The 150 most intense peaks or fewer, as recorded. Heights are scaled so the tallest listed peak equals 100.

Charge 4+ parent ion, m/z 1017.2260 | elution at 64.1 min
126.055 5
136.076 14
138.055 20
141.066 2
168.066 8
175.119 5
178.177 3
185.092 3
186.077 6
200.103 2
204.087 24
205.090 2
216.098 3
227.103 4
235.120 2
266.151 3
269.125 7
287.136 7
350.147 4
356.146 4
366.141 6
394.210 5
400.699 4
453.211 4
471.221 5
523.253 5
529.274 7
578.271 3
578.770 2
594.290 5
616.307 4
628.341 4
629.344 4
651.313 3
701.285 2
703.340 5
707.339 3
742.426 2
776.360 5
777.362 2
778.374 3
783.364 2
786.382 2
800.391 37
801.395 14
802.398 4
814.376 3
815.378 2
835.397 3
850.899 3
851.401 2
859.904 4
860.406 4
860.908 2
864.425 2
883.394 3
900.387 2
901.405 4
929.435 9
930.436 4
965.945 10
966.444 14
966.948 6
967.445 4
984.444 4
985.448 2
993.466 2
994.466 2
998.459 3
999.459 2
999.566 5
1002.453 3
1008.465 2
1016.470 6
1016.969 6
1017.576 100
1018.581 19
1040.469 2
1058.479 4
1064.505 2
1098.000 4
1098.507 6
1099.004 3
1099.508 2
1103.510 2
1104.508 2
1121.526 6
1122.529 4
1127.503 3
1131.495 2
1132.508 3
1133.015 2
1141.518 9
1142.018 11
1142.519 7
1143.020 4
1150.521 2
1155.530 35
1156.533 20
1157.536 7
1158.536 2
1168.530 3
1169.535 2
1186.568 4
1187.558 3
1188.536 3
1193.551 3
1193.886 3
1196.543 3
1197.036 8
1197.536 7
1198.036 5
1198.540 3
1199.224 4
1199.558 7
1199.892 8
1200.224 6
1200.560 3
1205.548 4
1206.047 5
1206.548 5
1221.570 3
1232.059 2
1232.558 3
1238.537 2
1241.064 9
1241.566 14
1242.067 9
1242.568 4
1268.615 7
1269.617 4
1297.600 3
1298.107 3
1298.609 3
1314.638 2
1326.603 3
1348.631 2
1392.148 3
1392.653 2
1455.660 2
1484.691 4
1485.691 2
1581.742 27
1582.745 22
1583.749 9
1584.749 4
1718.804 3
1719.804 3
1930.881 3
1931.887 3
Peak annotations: 175.12 -> y1 | 529.27 -> y4 | 616.31 -> y5 | 703.34 -> y6 | 800.39 -> y7 | 400.70 -> y7 2+ | 929.44 -> y8 | 1058.48 -> y9 | 1155.53 -> y10 | 578.27 -> y10 2+ | 1268.62 -> y11 | 1484.69 -> y13 | 1581.74 -> y14 | 1718.80 -> y15 | 859.90 -> y15 2+ | 1930.88 -> y17 | 965.95 -> y17 2+ | 1098.00 -> y19 2+ | 1141.52 -> y20 2+ | 1205.55 -> y21 2+ | 1241.06 -> y22 2+ | 1297.60 -> y23 2+ | 1199.22 -> y33 3+ | 999.46 -> y37 4+ | 287.14 -> b3 | 471.22 -> b5 | 864.43 -> b9 | 993.47 -> b10 | 1064.51 -> b11 | 1121.53 -> b12 | 783.36 -> y7-NH3 | 1040.47 -> y9-H2O | 850.90 -> y15-H2O 2+ | 1132.51 -> y20-H2O 2+ | 1196.54 -> y21-H2O 2+ | 1197.04 -> y21-NH3 2+ | 1232.06 -> y22-H2O 2+ | 141.07 -> b2-H2O | 269.13 -> b3-H2O | 453.21 -> b5-H2O | 1103.51 -> b12-H2O | 1326.60 -> b26-NH3 2+ | 185.09 -> internal-PS | 200.10 -> internal-AQ | 216.10 -> internal-SQ | 227.10 -> internal-PE | 235.12 -> internal-HP | 266.15 -> internal-PPA | 350.15 -> internal-PDH | 356.15 -> internal-PEE | 394.21 -> internal-PPAQ | 523.25 -> internal-PPAQE | 594.29 -> internal-PPAQEA | 136.08 -> imm Y | 578.77 -> y10 2+ iso1 | 801.40 -> y7 iso1 | 802.40 -> y7 iso2 | 851.40 -> y15-H2O 2+ iso1 | 860.41 -> y15 2+ iso1 | 860.91 -> y15 2+ iso2 | 930.44 -> y8 iso1 | 966.44 -> y17 2+ iso1 | 966.95 -> y17 2+ iso2 | 967.45 -> y17 2+ iso3 | 994.47 -> b10 iso1 | 1098.51 -> y19 2+ iso1 | 1099.00 -> y19 2+ iso2 | 1099.51 -> y19 2+ iso3 | 1104.51 -> b12-H2O iso1 | 1122.53 -> b12 iso1 | 1133.02 -> y20-H2O 2+ iso1 | 1142.02 -> y20 2+ iso1 | 1142.52 -> y20 2+ iso2 | 1143.02 -> y20 2+ iso3 | 1156.53 -> y10 iso1 | 1157.54 -> y10 iso2 | 1158.54 -> y10 iso3 | 1197.54 -> y21-NH3 2+ iso1 | 1198.04 -> y21-NH3 2+ iso2 | 1198.54 -> y21-NH3 2+ iso3 | 1199.56 -> y33 3+ iso1 | 1199.89 -> y33 3+ iso2 | 1200.22 -> y33 3+ iso3 | 1206.05 -> y21 2+ iso1 | 1206.55 -> y21 2+ iso2 | 1232.56 -> y22-H2O 2+ iso1 | 1241.57 -> y22 2+ iso1 | 1242.07 -> y22 2+ iso2 | 1242.57 -> y22 2+ iso3 | 1269.62 -> y11 iso1 | 1298.11 -> y23 2+ iso1 | 1298.61 -> y23 2+ iso2 | 1485.69 -> y13 iso1 | 1582.75 -> y14 iso1 | 1583.75 -> y14 iso2 | 1584.75 -> y14 iso3 | 1719.80 -> y15 iso1 | 1931.89 -> y17 iso1
First choice: ASQPSPPAQEAGYSTLAQSYTPDHPSELPEEPSSPQER
Probability: 99%
Elemental formula: C174H261N47O66; Theoretical neutral mass: 4064.8512 Da; Error: +5.8 ppm; Backbone bonds with an ion: 25 of 37; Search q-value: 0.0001; Protein: Microtubule-associated protein 2 (Map2, P20357); Residues: 622-659; Precursor neutral mass: 4064.875 Da; Residues whose order the peaks leave open: S2-Q3, P4-S5, P6-Q9, Y13-T15, Y20-T21, P22-D23, S26-E27, P35-E37

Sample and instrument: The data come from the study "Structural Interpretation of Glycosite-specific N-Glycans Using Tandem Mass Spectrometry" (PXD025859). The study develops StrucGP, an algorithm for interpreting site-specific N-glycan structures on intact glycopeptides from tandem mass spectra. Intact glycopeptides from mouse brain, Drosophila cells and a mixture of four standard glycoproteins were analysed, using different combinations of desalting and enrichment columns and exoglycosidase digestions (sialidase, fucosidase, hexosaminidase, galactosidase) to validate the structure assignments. Experimental condition: organism: Mus musculus; material: brain; treatment: hexosaminidase. Proteolysis: trypsin. Acquired on Orbitrap Fusion Lumos with HCD.